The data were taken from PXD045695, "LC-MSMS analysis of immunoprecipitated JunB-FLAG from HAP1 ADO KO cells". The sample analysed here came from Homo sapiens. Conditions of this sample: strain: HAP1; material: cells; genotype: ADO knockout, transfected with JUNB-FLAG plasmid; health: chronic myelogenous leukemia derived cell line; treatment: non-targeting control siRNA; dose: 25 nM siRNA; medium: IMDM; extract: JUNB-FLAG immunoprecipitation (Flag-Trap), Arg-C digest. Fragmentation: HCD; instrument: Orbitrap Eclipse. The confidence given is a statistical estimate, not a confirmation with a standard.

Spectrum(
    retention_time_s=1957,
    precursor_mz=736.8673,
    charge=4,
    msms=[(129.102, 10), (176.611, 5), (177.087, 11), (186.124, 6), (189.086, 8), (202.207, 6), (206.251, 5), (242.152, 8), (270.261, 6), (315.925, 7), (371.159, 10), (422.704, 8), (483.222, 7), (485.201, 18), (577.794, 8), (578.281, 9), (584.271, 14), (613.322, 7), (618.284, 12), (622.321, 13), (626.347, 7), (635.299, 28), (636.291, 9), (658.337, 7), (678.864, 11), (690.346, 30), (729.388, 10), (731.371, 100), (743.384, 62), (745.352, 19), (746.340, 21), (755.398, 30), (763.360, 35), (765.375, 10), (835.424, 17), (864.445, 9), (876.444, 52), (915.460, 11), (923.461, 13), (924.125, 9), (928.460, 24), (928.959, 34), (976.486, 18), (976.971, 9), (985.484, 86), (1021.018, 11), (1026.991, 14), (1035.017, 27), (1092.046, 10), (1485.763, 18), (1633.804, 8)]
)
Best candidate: TGRESSLPSKEALEPSGENVIQNKESTG (0.90)
PTMs: none | Monoisotopic mass: 2943.4421 Da | Mass error: -0.7 ppm | Explained intensity: 79% | Bond coverage: 13 of 27 | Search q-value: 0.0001 | Protein: Erlin-1 (ERLIN1, O75477) | Protein positions: 321-348 | Organism: Homo sapiens | Observed mass: 2943.440 Da | Residues whose order the peaks leave open: T1-S6, P8-S9, K10-A12, P15-S16, G17-E18, N23-S26, T27-G28
Labelled peaks: 177.087 [y(2)+], 635.299 [y(6)+], 763.360 [y(7)+], 876.444 [y(8)+], 618.284 [b(6)+], 731.371 [b(7)+], 915.460 [b(9)+], 622.321 [b(12)++], 678.864 [b(13)++], 1485.763 [b(14)+], 743.384 [b(14)++], 835.424 [b(16)++], 928.460 [b(18)++], 985.484 [b(19)++], 1035.017 [b(20)++], 690.346 [b(20)+++], 923.461 [b(26)+++], 745.352 [y(7)-H2O+], 746.340 [y(7)-NH3+], 577.794 [b(11)-H2O++], 578.281 [b(11)-NH3++], 613.322 [b(12)-H2O++], 976.486 [b(19)-H2O++], 976.971 [b(19)-NH3++], 189.086 [ST internal], 242.152 [IQ internal], 371.159 [EPSG internal], 485.201 [PSGEN internal], 584.271 [PSGENV internal], 928.959 [b(18)++ 13C]